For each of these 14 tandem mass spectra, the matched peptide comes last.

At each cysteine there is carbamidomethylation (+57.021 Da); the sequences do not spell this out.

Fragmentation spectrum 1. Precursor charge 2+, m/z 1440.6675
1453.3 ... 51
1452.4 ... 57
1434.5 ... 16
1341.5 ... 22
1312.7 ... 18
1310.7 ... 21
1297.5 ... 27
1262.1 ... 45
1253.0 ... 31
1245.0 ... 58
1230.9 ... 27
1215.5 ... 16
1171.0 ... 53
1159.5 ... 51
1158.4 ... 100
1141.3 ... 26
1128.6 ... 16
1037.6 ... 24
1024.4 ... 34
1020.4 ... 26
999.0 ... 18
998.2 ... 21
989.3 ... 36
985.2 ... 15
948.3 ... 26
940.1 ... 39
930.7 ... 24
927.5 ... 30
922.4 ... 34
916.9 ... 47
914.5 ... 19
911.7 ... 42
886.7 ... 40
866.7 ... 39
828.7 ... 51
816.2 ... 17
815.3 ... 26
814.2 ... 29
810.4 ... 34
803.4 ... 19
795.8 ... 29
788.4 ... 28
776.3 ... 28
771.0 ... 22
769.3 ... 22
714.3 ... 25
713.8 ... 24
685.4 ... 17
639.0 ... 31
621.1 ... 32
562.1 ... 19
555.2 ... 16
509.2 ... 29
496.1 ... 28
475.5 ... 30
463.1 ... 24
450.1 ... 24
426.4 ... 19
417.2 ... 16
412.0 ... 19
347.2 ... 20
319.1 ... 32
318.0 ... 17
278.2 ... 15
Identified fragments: 496.1: b4-18 | 685.4: y6 | 714.3: b6 | 795.8: b14^2 | 814.2: y7 | 1141.3: b10-17 | 1158.4: b10 | 1159.5: b10 isotope
Hits:
* RNENISDTLDPGDYYVDVEPQNQAK | 0.90
Formula: C122H186N34O47 | Source protein: Peptidase-like (Tery_1891, Q114C7) | Location: 755-779

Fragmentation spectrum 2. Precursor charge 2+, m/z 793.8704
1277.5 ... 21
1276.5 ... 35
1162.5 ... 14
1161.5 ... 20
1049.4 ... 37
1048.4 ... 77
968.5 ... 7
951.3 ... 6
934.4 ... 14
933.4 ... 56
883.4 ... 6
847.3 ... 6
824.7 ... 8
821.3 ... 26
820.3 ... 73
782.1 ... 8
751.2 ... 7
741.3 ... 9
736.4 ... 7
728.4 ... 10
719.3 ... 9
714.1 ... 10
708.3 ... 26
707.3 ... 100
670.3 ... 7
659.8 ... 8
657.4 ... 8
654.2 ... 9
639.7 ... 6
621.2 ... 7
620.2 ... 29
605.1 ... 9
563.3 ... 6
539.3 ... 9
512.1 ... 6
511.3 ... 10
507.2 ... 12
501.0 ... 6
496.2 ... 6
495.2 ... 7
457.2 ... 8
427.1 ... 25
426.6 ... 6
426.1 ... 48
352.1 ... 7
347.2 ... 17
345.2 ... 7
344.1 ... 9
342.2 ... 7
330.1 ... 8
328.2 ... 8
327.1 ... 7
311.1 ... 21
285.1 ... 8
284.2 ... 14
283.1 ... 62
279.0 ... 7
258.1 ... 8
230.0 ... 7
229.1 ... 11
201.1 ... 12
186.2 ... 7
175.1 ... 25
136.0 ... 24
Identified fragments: 136.0: immonium Y | 175.1: y1 | 283.1: a2 | 311.1: b2 | 330.1: y3-17 | 347.2: y3 | 426.1: b3 | 511.3: a4 | 539.3: b4 | 563.3: y5 | 620.2: y6 | 621.2: y6 isotope | 654.2: b5 | 707.3: y7 | 708.3: y7 isotope | 820.3: y8 | 821.3: y8 isotope | 933.4: y9 | 934.4: y9 isotope | 1048.4: y10 | 1049.4: y10 isotope | 1161.5: y11 | 1162.5: y11 isotope | 1276.5: y12 | 1277.5: y12 isotope
Hits:
* FYDIDLLSGSEGDR | 0.99
Formula: C69H103N17O26 | Source protein: Large ribosomal subunit protein bL21 (rplU, Q10ZG6) | Location: 20-33

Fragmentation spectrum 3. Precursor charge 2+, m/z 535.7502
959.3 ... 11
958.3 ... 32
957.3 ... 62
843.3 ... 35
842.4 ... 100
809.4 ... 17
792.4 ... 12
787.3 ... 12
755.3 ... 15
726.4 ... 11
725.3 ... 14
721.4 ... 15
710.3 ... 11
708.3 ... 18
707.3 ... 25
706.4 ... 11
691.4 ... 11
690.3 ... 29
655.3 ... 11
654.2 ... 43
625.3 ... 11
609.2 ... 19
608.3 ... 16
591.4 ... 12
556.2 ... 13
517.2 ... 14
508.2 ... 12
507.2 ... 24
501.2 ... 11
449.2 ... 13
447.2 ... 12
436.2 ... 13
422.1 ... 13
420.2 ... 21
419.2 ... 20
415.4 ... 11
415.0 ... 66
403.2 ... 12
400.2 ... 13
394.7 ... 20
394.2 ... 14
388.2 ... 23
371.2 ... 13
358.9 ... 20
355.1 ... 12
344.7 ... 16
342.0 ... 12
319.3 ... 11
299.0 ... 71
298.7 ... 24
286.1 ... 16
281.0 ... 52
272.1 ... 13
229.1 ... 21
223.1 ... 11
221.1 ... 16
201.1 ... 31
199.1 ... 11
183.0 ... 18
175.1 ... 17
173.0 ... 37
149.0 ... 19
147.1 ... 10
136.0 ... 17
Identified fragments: 175.1: y1 | 201.1: a2 | 229.1: b2 | 272.1: y2-17 | 420.2: y3 | 507.2: y4 | 654.2: y5 | 655.3: y5 isotope | 755.3: y6 | 842.4: y7 | 843.3: y7 isotope | 957.3: y8 | 958.3: y8 isotope
Hits:
* IDSTFSMNR | 0.99
Formula: C44H71N13O16S | Source protein: Methyltransferase type 11 domain-containing protein (Tery_1495, Q115P2) | Location: 118-126

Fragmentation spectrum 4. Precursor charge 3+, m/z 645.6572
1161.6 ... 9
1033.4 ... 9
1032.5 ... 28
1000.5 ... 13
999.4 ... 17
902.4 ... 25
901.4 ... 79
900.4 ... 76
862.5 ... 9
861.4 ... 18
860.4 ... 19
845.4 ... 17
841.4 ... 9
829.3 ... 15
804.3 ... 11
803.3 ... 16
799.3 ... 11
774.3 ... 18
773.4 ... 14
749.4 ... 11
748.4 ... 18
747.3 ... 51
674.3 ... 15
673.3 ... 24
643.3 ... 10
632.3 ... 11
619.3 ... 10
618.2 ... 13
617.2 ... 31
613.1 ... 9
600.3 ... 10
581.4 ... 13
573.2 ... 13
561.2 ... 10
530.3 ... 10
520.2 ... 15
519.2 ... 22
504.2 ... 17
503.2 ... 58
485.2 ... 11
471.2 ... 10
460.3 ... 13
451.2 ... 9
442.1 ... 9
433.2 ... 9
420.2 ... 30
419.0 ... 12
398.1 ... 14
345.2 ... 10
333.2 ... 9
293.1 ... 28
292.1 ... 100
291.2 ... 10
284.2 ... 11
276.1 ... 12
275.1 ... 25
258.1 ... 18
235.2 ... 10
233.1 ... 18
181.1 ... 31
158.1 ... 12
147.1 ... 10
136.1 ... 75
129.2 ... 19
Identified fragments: 147.1: y1 | 258.1: y2-18 | 276.1: y2 | 333.2: y3 | 420.2: y4 | 519.2: y5 | 530.3: a5 | 581.4: y11^2 | 632.3: y6 | 643.3: b12-18^2 | 673.3: b6 | 747.3: y7 | 748.4: y7 isotope | 774.3: b7 | 845.4: b8 | 860.4: y8 | 1161.6: y11
Hits:
* SDNKIDTATEIDIVSGEK | 0.99
Formula: C80H135N21O34 | Source protein: Peptidase-like (Tery_1461, Q115S3) | Location: 107-124

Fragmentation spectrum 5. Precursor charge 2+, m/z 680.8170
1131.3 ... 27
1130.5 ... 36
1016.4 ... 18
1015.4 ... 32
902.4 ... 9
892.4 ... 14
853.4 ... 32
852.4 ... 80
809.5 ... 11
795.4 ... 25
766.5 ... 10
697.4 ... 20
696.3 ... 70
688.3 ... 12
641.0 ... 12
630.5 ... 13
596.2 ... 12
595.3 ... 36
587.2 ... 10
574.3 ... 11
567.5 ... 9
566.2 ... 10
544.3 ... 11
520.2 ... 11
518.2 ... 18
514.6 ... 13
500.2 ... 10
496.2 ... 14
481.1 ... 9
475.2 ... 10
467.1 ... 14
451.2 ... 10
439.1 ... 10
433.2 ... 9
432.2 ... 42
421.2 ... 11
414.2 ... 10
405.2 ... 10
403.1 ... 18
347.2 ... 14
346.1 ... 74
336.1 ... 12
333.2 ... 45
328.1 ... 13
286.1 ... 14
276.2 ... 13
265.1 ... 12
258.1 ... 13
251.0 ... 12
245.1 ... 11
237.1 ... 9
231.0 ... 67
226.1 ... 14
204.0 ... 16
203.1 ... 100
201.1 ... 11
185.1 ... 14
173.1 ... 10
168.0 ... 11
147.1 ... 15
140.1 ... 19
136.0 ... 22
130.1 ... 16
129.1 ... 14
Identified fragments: 129.1: y1-18 | 136.0: immonium Y | 147.1: y1 | 203.1: a2 | 231.0: b2 | 276.2: y2 | 328.1: b3-18 | 333.2: y3 | 346.1: b3 | 414.2: y4-18 | 432.2: y4 | 433.2: y4 isotope | 481.1: a4 | 566.2: b5 | 595.3: y5 | 596.2: y5 isotope | 630.5: y11^2 | 696.3: y6 | 697.4: y6 isotope | 795.4: y7 | 852.4: y8 | 853.4: y8 isotope | 1015.4: y9 | 1016.4: y9 isotope | 1130.5: y10 | 1131.3: y10 isotope
Hits:
* TEDYGVTYVGEK | 0.99
Formula: C60H89N13O23 | Source protein: Methyltransferase type 11 (Tery_1361, Q116A1) | Location: 213-224

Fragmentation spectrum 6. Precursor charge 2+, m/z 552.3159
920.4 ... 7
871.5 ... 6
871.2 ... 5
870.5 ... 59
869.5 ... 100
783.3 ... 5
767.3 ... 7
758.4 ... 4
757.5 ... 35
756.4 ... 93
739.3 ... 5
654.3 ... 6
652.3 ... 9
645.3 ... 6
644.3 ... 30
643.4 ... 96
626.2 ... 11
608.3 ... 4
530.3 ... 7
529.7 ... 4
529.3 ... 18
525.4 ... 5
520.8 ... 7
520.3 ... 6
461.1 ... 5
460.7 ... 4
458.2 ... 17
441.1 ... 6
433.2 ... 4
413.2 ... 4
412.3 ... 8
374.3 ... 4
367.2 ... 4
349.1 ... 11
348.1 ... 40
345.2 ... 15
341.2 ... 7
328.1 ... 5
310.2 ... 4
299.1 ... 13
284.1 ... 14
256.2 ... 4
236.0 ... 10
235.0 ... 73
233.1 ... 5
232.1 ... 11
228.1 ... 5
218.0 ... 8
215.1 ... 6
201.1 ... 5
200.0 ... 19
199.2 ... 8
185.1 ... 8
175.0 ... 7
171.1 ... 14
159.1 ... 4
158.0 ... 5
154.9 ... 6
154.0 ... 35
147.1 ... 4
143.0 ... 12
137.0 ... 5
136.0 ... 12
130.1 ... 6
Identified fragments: 158.0: y1-17 | 175.0: y1 | 215.1: y2-17 | 232.1: y2 | 235.0: b2 | 328.1: y3-17 | 345.2: y3 | 348.1: b3 | 433.2: a4 | 458.2: y4 | 529.3: y5 | 643.4: y6 | 644.3: y6 isotope | 739.3: y7-17 | 756.4: y7 | 757.5: y7 isotope | 869.5: y8 | 870.5: y8 isotope
Hits:
* SM(+15.99)LINALLGR | 0.99
Formula: C47H86N14O14S | Source protein: Dynamin N-terminal domain-containing protein (Tery_4018, Q10XI8) | Location: 61-70

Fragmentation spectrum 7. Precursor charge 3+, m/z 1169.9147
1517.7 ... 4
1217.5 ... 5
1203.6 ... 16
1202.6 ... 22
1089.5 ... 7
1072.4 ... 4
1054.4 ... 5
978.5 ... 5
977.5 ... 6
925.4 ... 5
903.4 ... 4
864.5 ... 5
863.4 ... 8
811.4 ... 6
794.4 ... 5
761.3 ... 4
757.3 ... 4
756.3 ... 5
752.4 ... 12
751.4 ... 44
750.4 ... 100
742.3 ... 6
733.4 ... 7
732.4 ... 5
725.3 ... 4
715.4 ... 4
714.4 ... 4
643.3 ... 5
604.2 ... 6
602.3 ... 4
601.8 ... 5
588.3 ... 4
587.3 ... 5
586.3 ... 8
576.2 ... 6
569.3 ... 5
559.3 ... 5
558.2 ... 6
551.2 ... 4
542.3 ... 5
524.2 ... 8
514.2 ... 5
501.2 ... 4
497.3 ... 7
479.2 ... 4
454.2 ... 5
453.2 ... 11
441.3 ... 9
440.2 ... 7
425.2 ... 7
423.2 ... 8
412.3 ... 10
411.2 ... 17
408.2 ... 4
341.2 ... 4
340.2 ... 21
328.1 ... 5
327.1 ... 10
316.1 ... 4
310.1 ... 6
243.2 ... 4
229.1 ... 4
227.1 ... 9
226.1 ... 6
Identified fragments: 229.1: b2 | 310.1: y2 | 316.1: b3 | 327.1: y5^2 | 411.2: y3 | 524.2: y4 | 586.3: a6 | 601.8: y10^2 | 714.4: a7 | 725.3: b7-17 | 732.4: y6-18 | 733.4: y6-17 | 742.3: b7 | 750.4: y6 | 751.4: y6 isotope | 811.4: b8-18 | 863.4: y7 | 864.5: y7 isotope | 925.4: b9-17 | 977.5: y8 | 1089.5: b10 | 1202.6: y10 | 1203.6: y10 isotope | 1517.7: y14
Hits:
* LDSIANQSLFPDNIYGLESGGNPQNIPELTYK | 0.90
Formula: C156H239N39O53 | Source protein: Peptidase M16C associated (Tery_1179, Q116N7) | Location: 186-217

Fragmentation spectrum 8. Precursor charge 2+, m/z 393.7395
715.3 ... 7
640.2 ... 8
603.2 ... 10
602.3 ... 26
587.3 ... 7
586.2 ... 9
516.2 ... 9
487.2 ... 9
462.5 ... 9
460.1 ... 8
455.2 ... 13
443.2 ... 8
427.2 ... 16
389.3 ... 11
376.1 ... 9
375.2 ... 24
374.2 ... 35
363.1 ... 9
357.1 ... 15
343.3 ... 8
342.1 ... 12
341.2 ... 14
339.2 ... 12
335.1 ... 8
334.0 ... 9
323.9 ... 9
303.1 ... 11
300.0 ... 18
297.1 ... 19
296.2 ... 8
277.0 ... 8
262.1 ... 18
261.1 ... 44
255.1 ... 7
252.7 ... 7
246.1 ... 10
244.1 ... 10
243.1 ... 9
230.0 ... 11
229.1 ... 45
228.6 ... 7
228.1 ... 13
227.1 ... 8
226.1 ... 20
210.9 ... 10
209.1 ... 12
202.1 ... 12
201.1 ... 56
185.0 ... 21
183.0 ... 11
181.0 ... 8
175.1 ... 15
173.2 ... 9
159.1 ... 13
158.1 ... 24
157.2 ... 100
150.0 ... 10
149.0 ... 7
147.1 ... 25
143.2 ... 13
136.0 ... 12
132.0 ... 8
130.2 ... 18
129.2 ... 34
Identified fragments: 129.2: y1-18 | 147.1: y1 | 157.2: a2 | 185.0: b2 | 243.1: y2-18 | 244.1: y2-17 or y4^2 | 261.1: y2 | 300.0: b3 | 357.1: y3-17 | 374.2: y3 | 487.2: y4 | 602.3: y5 | 603.2: y5 isotope | 640.2: b6 | 715.3: y6
Hits:
* ALDILNK | 0.99
Formula: C35H63N9O11 | Source protein: Carboxyl-terminal-processing protease (Tery_4518, Q10W72) | Location: 412-418

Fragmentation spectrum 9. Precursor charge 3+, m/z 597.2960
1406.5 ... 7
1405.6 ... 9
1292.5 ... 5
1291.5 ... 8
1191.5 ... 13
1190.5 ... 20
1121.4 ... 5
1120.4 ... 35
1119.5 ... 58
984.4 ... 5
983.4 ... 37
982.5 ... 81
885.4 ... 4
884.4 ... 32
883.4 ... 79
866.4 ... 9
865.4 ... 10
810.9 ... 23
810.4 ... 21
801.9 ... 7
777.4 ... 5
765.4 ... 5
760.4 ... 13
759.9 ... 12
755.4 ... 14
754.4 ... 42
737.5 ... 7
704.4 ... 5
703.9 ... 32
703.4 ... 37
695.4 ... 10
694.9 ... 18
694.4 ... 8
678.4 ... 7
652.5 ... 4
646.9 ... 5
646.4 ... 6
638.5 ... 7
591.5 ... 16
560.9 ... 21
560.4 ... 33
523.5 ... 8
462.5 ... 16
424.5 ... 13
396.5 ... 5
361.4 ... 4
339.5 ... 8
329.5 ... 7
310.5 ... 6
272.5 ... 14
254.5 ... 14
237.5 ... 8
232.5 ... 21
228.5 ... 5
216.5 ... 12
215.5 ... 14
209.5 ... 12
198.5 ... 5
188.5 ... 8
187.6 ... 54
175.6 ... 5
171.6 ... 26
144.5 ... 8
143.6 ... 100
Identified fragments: 272.5: b3 | 361.4: y3 | 462.5: y4 | 560.4: y9^2 | 646.4: y11^2 | 694.4: y12-18^2 | 703.4: y12^2 | 737.5: y6-17 | 754.4: y6 | 755.4: y6 isotope | 759.9: y13^2 | 810.4: y14^2 | 865.4: y7-18 | 883.4: y7 | 884.4: y7 isotope | 982.5: y8 | 983.4: y8 isotope | 1119.5: y9 | 1120.4: y9 isotope | 1190.5: y10 | 1191.5: y10 isotope | 1405.6: y12 | 1406.5: y12 isotope
Hits:
* GITINTAHVEYETEGR | 0.99
Formula: C76H120N22O28 | Source protein: Elongation factor Tu (tuf, Q118Z2) | Location: 60-75

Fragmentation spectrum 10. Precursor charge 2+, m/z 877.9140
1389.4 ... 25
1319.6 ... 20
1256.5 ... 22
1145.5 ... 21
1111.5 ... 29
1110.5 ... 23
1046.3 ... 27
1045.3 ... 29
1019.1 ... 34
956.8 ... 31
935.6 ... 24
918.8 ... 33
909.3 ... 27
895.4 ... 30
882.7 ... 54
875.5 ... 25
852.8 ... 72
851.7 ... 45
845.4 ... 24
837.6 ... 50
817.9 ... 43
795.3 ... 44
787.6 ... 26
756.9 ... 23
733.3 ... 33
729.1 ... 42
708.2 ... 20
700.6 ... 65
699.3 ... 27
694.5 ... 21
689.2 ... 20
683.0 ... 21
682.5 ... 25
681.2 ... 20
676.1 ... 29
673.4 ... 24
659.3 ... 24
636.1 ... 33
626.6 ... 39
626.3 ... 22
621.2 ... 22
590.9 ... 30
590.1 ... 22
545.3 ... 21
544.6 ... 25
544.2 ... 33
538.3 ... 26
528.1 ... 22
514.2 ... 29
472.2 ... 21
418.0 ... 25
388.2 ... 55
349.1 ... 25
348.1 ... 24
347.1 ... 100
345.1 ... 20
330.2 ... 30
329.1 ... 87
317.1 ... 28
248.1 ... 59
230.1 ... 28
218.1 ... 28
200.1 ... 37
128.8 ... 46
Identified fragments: 200.1: y2-18 | 218.1: y2 | 230.1: b2-18 | 248.1: b2 | 317.1: y3 | 329.1: b3-18 | 347.1: b3 | 388.2: y4 | 418.0: b4 | 472.2: y5-17 | 528.1: b5-18 | 909.3: y8 | 1110.5: y10 | 1319.6: y12-18
Hits:
* CSVAQVSNWM(+15.99)STAVAK | 0.99
Formula: C73H119N21O25S2 | Source protein: Dihydroorotase, multifunctional complex type (Tery_2177, Q113B6) | Location: 345-360

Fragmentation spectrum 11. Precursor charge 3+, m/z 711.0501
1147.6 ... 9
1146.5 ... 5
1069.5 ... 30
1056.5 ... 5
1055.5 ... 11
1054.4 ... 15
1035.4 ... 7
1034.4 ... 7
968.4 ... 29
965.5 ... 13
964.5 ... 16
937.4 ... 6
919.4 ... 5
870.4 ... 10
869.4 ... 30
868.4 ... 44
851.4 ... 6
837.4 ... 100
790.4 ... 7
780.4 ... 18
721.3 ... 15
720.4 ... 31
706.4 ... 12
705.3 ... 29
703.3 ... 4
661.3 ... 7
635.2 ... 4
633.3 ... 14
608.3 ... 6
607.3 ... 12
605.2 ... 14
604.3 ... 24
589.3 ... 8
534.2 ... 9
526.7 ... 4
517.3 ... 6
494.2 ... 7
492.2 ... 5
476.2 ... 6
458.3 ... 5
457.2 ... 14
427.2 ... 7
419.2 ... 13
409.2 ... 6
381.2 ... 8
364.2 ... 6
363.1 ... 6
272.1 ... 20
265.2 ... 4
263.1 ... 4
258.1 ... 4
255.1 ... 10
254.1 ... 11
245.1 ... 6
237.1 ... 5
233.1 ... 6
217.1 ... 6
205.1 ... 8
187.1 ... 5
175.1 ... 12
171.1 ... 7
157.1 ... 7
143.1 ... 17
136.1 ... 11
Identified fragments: 136.1: immonium Y | 157.1: y1-18 | 175.1: y1 | 254.1: y2-18 | 272.1: y2 | 364.2: b3 | 409.2: b7^2 | 457.2: y4 | 458.3: y4 isotope | 492.2: b4 | 589.3: b5-18 | 604.3: y5 | 607.3: b5 | 608.3: b5 isotope | 703.3: b6-17 | 705.3: y6 | 720.4: b6 | 721.3: b6 isotope | 851.4: y7-17 | 868.4: y7 | 869.4: y7 isotope | 964.5: b8 | 1054.4: y9 | 1055.5: y9 isotope | 1147.6: b10-17
Hits:
* LIHQDLPFISVYTFGQPR | 0.99
Formula: C101H151N25O26 | Source protein: Lipase, class 3 (Tery_1685, Q114W8) | Location: 158-175

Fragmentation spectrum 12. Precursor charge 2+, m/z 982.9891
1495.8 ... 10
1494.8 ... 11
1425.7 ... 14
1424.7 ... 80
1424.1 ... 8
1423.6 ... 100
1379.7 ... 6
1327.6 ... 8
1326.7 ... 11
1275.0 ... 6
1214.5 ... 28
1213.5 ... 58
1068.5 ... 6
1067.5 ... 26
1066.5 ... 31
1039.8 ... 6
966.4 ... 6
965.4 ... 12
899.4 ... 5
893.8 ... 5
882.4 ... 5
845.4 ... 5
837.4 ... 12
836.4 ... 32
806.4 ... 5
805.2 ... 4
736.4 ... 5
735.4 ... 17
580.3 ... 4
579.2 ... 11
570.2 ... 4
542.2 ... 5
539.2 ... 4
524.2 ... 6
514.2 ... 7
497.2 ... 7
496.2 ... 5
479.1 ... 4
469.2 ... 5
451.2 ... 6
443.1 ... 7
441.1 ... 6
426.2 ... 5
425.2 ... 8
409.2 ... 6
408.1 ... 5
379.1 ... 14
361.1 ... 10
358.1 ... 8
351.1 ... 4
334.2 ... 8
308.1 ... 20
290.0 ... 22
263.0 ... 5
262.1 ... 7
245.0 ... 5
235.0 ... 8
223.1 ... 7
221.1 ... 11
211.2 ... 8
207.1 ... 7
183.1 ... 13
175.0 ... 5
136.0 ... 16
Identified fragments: 175.0: y1 | 221.1: b2 | 262.1: y2 | 290.0: b3-18 | 308.1: b3 | 409.2: y3 | 443.1: a4 | 514.2: a5 | 524.2: b5-18 | 542.2: b5 | 579.2: y5 | 580.3: y5 isotope | 735.4: y7 | 736.4: y7 isotope | 836.4: y8 | 837.4: y8 isotope | 899.4: b8 | 965.4: y9 | 966.4: y9 isotope | 1066.5: y10 | 1067.5: y10 isotope | 1213.5: y11 | 1214.5: y11 isotope | 1326.7: y12 | 1327.6: y12 isotope | 1423.6: y13 | 1494.8: y14 | 1495.8: y14 isotope
Hits:
* YGSYAPIFTETGVAVFSR | 0.98
Formula: C92H133N21O27 | Source protein: Glycoside hydrolase, family 57 (Tery_0045, Q11AB3) | Location: 224-241

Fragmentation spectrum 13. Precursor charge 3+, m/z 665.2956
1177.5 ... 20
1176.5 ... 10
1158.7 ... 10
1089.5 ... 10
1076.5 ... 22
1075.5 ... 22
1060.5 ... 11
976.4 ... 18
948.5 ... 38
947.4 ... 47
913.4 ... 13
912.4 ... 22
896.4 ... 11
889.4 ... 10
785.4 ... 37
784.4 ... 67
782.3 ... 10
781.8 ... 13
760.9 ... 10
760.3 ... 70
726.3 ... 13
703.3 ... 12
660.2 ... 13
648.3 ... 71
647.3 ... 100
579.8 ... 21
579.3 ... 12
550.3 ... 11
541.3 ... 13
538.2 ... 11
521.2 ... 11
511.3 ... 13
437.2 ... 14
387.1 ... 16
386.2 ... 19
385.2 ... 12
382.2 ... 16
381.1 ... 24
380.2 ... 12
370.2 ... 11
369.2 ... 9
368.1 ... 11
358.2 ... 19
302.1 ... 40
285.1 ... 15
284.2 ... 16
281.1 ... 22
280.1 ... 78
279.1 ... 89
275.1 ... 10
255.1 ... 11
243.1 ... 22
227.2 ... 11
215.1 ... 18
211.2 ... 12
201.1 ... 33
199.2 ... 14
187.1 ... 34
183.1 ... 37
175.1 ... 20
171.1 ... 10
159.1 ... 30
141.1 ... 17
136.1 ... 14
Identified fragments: 136.1: immonium Y | 159.1: a2 | 175.1: y1 | 187.1: b2 | 302.1: b3 | 437.2: y3 | 538.2: y8^2 | 550.3: y4 | 579.8: y9-18^2 | 647.3: y5 | 726.3: y11^2 | 784.4: y6 | 785.4: y6 isotope | 912.4: y7 | 913.4: y7 isotope | 1075.5: y8 | 1176.5: y9
Hits:
* GEDLENCTYQHPLFDR | 0.99
Formula: C85H124N24O30S | Source protein: Isoleucine--tRNA ligase (ileS, Q10YK7) | Location: 307-322

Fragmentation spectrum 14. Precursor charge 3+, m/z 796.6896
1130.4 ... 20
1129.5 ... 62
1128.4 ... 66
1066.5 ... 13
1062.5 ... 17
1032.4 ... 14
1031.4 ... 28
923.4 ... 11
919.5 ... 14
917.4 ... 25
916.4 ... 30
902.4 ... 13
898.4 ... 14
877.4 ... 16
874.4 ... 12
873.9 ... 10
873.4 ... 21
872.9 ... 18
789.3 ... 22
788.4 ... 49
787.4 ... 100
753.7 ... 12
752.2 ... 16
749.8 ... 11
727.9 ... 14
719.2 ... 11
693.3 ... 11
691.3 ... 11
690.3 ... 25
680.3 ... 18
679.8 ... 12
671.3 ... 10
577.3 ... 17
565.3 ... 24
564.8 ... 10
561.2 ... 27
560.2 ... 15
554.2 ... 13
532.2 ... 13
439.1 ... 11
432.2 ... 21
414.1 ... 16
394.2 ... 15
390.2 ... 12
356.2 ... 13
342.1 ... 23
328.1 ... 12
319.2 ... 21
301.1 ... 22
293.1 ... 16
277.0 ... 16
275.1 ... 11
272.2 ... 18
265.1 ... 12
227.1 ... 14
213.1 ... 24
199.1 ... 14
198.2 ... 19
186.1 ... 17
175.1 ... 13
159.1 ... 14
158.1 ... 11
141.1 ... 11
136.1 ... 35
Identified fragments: 136.1: immonium Y | 158.1: a2 or y1-17 | 175.1: y1 | 186.1: b2 | 301.1: b3 | 319.2: y3 | 394.2: y7^2 | 414.1: b4 | 432.2: y4 | 560.2: b5-17 | 561.2: y5 | 564.8: y10^2 | 577.3: b5 | 690.3: y6 or b6 | 727.9: b12-18^2 | 787.4: y7 | 788.4: y7 isotope | 898.4: y8-18 | 916.4: y8 | 1031.4: y9 | 1032.4: y9 isotope
Hits:
* NADIYLYEYDPDEPEELGSR | 0.99
Formula: C105H150N24O40 | Source protein: Peptidase-like (Tery_1892, Q114C6) | Location: 297-316

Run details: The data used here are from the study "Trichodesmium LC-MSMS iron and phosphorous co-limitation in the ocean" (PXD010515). In terms of species, the sample is from Trichodesmium erythraeum IMS101. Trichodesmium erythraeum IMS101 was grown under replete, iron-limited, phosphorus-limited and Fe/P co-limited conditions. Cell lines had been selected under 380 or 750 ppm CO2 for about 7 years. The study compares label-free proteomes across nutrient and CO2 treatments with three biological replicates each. The sample: strain: IMS101. The digesting enzyme was trypsin. The instrument was Orbitrap Fusion. The fragment scans are low resolution (about ±0.5 m/z).